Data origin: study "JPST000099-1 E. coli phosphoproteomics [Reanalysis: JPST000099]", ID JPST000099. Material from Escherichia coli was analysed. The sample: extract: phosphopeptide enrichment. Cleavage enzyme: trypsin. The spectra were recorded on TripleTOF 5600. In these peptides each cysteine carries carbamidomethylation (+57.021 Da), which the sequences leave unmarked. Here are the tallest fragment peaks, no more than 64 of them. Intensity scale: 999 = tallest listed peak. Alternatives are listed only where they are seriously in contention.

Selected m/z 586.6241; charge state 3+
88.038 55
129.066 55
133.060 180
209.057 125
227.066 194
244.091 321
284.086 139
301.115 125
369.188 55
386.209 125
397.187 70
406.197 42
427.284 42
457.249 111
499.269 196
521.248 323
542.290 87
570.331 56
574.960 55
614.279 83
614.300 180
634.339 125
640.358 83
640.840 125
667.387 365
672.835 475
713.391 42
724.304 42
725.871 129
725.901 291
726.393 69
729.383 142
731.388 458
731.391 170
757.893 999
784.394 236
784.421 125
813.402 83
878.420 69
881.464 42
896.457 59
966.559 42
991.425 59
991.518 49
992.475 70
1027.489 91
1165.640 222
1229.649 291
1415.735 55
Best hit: DQGIDLRNDPLAM[Oxidation]QR
Confidence in the match: 99%
Theoretical neutral mass: 1756.8526 Da
Matched intensity: 62%
Backbone bonds with an ion: 7 of 14
Protein: Chaperone protein DnaK (dnaK, P0A6Z0)
Protein positions: 247-261
Organism: Escherichia coli
Observed mass: 1756.850 Da
Residues whose order the peaks leave open: D1-Q2, L6-D9, A12-R15
Interpreted peaks:
  88.038 a1
  227.066 b2-NH3
  244.091 b2
  284.086 b3-NH3
  301.115 b3
  457.249 y4-CH4SO
  521.248 y4
  634.339 y5
  640.840 y11-CH4SO^2
  667.387 y6-CH4SO
  672.835 y11^2
  729.383 y12^2
  731.388 y6
  757.893 y13^2
  813.402 y14-NH3^2
  896.457 y8-CH4SO
  1027.489 b9
  1165.640 y10-CH4SO
  1229.649 y10